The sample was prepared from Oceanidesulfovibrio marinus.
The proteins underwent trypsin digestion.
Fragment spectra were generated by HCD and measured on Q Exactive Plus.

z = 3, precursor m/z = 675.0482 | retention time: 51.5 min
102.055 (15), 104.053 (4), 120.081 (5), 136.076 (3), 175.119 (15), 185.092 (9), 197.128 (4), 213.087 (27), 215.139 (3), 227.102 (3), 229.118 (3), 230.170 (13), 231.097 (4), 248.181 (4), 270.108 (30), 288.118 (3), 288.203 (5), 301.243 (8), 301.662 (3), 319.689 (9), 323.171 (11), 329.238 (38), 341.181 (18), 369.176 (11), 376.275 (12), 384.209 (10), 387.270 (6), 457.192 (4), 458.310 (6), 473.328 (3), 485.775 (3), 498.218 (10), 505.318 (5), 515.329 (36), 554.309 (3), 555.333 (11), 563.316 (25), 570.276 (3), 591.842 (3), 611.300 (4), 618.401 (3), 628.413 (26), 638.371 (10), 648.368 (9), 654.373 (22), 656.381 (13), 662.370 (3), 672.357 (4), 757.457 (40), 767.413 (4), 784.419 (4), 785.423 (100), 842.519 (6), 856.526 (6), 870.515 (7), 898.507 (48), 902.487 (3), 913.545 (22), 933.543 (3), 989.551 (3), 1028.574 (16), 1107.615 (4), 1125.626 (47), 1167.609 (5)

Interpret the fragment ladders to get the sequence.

Precursor neutral mass is 2022.123 Da (m/z 675.0482, charge state 3+).

The y ions, taken from the C-terminus, build up from water plus a proton (19.018):
y1 175.119: +156.101 = R
y2 288.203: +113.084 = L/I
y3 387.270: +99.067 = V
y4 458.310: +71.040 = A
y5 515.329: +57.019 = G
y6 628.413: +113.084 = L/I
y7 757.457: +129.044 = E
y8 856.526: +99.069 = V
y9 913.545: +57.019 = G
y10 1028.574: +115.029 = D
y11 1125.626: +97.052 = P
The last y ion falls 897.50 short of MH+, which corresponds to a stretch of undetermined residues

For the b series, read from the N-terminus and start from a proton (1.007):
b1 329.238: +328.231 = V with the terminal +229.16
b3 555.333: +226.095 = a gap that may be E + P (this step gives no order)
b4 656.381: +101.048 = T
b5 785.423: +129.042 = E
b6 898.507: +113.084 = L/I
b ion 1167.609: +269.102 = a stretch of undetermined residues

Together the steps give (tmt)-V[226.095]TELPDGVELGAVLR, with each open stretch written as its mass. Leu and Ile weigh the same, so both are written L.

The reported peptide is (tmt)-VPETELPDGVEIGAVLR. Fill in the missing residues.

- PE: calculated 226.095, observed 226.095
The peptide's calculated mass is 2022.120 Da.

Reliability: near certain, 99%
Labelled peaks:
imm E	102.055
y1	175.119
int(PD-28)	185.092
int(PD)	213.087
int(PE)	227.102
int(VE)	229.118
whole tag	230.170
int(ET)	231.097
int(PDG)	270.108
y2	288.203
a1	301.243
b1	329.238
int(PDGV)	369.176
y3	387.270
int(PETE)	457.192
y4	458.310
int(PDGVE)	498.218
y5	515.329
y11-18^2+	554.309
b3	555.333
y11^2+	563.316
int(PETEL)	570.276
int(PDGVEI)	611.300
y6	628.413
b4-18	638.371
b4	656.381
y7	757.457
b5-18	767.413
b5	785.423
y8	856.526
a6	870.515
b6	898.507
y9	913.545
y10	1028.574
y11-18	1107.615
y11	1125.626
b9	1167.609